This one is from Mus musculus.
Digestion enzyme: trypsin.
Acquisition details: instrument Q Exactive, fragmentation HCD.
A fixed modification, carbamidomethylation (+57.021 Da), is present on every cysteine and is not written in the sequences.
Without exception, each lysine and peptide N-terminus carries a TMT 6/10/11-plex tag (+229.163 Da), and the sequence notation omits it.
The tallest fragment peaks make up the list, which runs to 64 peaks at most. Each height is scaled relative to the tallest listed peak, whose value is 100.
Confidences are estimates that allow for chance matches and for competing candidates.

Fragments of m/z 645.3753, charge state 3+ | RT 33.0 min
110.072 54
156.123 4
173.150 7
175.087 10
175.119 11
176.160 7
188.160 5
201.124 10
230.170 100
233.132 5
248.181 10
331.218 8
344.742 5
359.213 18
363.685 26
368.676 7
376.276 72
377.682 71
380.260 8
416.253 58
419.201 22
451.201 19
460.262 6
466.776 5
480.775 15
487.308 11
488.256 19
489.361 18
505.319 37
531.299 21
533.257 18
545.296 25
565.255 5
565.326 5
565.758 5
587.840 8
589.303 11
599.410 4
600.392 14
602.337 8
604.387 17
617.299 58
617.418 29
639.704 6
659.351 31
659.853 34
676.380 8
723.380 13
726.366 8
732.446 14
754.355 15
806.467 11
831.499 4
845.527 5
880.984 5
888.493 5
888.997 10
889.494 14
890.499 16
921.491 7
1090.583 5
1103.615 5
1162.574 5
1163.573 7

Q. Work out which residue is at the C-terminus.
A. K, lysine.

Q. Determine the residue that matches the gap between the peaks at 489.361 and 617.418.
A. Peak-to-peak difference 128.057; matches glutamine (Q), residue mass 128.059.

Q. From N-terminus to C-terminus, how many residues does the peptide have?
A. 10 residues long.

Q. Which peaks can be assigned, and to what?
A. 230.17 (whole tag); 331.22 (a1); 359.21 (b1); 376.28 (y1); 416.25 (b3 2+); 480.78 (b4 2+); 489.36 (y2); 545.30 (b5 2+); 599.41 (y3-H2O); 600.39 (y3-NH3); 602.34 (int KDE); 617.42 (y3); 639.70 (precursor-NH3 3+); 659.35 (b7 2+); 659.85 (b7 2+ 13C); 723.38 (b8 2+); 732.45 (y4); 831.50 (b3); 845.53 (y5); 1103.62 (y7)

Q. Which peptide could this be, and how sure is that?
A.
1) EKDEEIDQLK 0.99

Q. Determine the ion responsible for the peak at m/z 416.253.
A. mz=416.253; ion=b3 2+; description=the first 3 residues (EKD), charge 2+

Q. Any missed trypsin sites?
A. The sequence shows 1: after K2.